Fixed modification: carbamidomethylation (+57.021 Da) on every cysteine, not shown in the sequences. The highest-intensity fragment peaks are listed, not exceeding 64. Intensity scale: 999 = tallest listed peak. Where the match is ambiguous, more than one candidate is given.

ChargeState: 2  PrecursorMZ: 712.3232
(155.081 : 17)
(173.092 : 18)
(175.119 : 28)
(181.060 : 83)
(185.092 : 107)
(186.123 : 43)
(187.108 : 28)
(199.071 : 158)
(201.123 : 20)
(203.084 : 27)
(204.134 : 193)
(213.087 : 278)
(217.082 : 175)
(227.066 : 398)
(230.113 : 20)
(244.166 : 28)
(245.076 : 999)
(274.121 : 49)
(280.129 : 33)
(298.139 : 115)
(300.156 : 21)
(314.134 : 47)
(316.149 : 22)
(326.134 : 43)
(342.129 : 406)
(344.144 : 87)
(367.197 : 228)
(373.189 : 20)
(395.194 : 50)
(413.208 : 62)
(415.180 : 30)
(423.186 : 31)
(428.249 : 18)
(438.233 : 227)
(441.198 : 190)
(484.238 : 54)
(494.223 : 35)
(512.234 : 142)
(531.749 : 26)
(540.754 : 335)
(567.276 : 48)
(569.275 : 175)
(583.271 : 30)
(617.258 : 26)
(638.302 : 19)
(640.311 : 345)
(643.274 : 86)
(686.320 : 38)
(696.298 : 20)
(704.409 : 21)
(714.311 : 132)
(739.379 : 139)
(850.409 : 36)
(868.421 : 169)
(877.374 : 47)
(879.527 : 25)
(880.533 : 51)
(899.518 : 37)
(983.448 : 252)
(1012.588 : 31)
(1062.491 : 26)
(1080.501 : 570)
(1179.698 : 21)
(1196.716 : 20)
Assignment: EDVPDEVAMAYGK
Match confidence: 0.99
Calculated mass: 1422.6337 Da | Precursor mass error: -1.3 ppm | Matched intensity: 81% | Bonds covered: 10 of 12 | Precursor neutral mass: 1422.632 Da | Residues the ladder does not order: E1-D2, G12-K13
Assignments: 185.092: int(PD-CO), 186.123: y2-H2O, 187.108: y2-NH3, 203.084: int(AM), 204.134: y2, 213.087: int(PD), 217.082: a2, 227.066: b2-H2O, 245.076: b2, 274.121: int(AMA), 300.156: int(EVA), 316.149: a3, 326.134: b3-H2O, 342.129: int(PDE), 344.144: b3, 367.197: y3, 373.189: int(VAMA), 415.180: int(DEVA), 423.186: b4-H2O, 438.233: y4, 441.198: b4, 512.234: int(PDEVA), 531.749: y10-H2O 2+, 540.754: y10 2+, 569.275: y5, 640.311: y6, 643.274: int(PDEVAM), 739.379: y7, 850.409: y8-H2O, 868.421: y8, 983.448: y9, 1062.491: y10-H2O, 1080.501: y10

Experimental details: The study covers Alteromonas macleodii and Ruegeria pomeroyi DSS-3. Protein extracts, tryptic digest; trap and C18 Reprosil-Gold nanoLC column, 190 min formic acid/acetonitrile gradient; Orbitrap Fusion, orbitrap MS1 at 240000 resolution, data-dependent ion-trap MS/MS, label-free. The sample: strain: DSS-3; material: cells; medium: acetate. Protein cleavage by trypsin. MS/MS acquired on Orbitrap Fusion.